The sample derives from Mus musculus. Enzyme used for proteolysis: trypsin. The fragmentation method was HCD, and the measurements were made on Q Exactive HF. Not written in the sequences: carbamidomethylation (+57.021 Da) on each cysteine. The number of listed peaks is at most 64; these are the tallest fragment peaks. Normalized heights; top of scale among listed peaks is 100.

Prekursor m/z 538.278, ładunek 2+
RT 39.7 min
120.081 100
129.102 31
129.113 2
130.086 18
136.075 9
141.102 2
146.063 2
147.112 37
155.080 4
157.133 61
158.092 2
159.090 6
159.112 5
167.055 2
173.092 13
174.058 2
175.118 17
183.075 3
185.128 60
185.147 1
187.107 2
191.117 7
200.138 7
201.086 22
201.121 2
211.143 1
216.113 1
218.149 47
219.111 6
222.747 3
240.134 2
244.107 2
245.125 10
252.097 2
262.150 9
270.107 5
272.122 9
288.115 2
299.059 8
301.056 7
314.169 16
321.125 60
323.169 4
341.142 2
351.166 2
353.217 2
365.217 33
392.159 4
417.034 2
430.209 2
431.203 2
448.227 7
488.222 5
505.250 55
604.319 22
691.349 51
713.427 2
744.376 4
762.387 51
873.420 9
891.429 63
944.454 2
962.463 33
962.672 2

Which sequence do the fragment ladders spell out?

The precursor appears at m/z 538.278 with charge 2+; its neutral mass is 1074.541 Da.

Beginning at water plus a proton (19.018), read the y ions from the C-terminus:
y1 175.118: +156.100 = R
y2 262.150: +87.032 = S
y3 448.227: +186.077 = W
y4 505.250: +57.023 = G
y5 604.319: +99.069 = V
y6 691.349: +87.030 = S
y7 762.387: +71.038 = A
y8 891.429: +129.042 = E
y9 962.463: +71.034 = A
Subtract the last y ion from the whole peptide (MH+): 113.09 = L/I

b ions: N-terminus first, starting mass one proton (1.007):
b2 185.128: +184.121 = a gap consistent with A + L/I
b3 314.169: +129.041 = E

The peptide comes out as LAEASVGWSR, calculated mass 1074.546 Da. The masses do not tell L from I, so that choice is not read from the ladders.

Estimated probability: 0.99
Fragment ions: {"y_1+": 175.118, "y_2+": 262.150, "y_3+": 448.227, "y_4+": 505.250, "y_5+": 604.319, "y_6+": 691.349, "y_7+": 762.387, "y_8+": 891.429, "y_9+": 962.463, "b_2+": 185.128, "b_3+": 314.169, "y_1-NH3+": 158.092, "y_2-NH3+": 245.125, "y_3-NH3+": 431.203, "y_4-NH3+": 488.222, "y_7-H2O+": 744.376, "y_8-H2O+": 873.420, "y_9-H2O+": 944.454, "a_2+": 157.133, "SV-CO internal": 159.112, "AE-CO internal": 173.092, "AE-H2O internal": 183.075, "SV internal": 187.107, "AE internal": 201.086, "GW-CO internal": 216.113, "GW internal": 244.107, "AEA internal": 272.122, "SVGW internal": 430.209, "immonium R": 129.113, "immonium W": 159.090}